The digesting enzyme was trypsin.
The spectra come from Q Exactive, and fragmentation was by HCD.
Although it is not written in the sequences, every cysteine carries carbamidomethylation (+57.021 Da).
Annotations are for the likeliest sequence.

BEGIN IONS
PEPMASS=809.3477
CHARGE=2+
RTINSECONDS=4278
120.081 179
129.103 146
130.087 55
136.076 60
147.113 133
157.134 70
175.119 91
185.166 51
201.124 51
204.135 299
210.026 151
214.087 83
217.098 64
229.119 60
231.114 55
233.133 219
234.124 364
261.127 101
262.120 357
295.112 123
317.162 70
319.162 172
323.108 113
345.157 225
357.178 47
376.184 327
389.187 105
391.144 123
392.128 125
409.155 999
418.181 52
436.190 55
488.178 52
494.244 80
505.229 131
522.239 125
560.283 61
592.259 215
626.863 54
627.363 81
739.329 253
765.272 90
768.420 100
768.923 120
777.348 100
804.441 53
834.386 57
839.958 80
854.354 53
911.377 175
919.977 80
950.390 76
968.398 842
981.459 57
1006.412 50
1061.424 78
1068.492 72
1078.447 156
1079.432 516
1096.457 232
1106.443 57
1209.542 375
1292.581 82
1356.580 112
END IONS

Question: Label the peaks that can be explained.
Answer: y1 = 147.113 | y2 = 204.135 | y3 = 319.162 | y4 = 376.184 | y5 = 505.229 | y6 = 592.259 | y7 = 739.329 | y8 = 854.354 | y9 = 911.377 | y10 = 968.398 | y11 = 1096.457 | y12 = 1209.542 | y13 = 1356.580 | b2 = 262.120 | b3 = 409.155 | b4 = 522.239 | y1-H2O = 129.103 | y1-NH3 = 130.087 | y10-H2O = 950.390 | y11-H2O = 1078.447 | y11-NH3 = 1079.432 | y13-CH4SO = 1292.581 | b3-CH4SO = 345.157 | b3-H2O = 391.144 | b3-NH3 = 392.128 | a2 = 234.124 | a4 = 494.244 | prec-CH4SO(2+) = 777.348 | internal-M(ox)I-CO = 233.133 | internal-M(ox)I = 261.127 | internal-FM(ox) = 295.112 | internal-M(ox)IQ = 389.187 | imm. F = 120.081

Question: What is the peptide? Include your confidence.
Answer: NFM(ox)IQGGDFSEGN(deam)GK
How sure: confident
Also possible: none

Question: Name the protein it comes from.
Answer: NK-tumor recognition protein (NKTR, P30414), residues 70 to 84.

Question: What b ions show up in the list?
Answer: b2, b3 and b4.

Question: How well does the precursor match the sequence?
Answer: A theoretical m/z of 809.3461 puts the error at +2.0 ppm.

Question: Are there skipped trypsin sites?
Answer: No missed cleavages.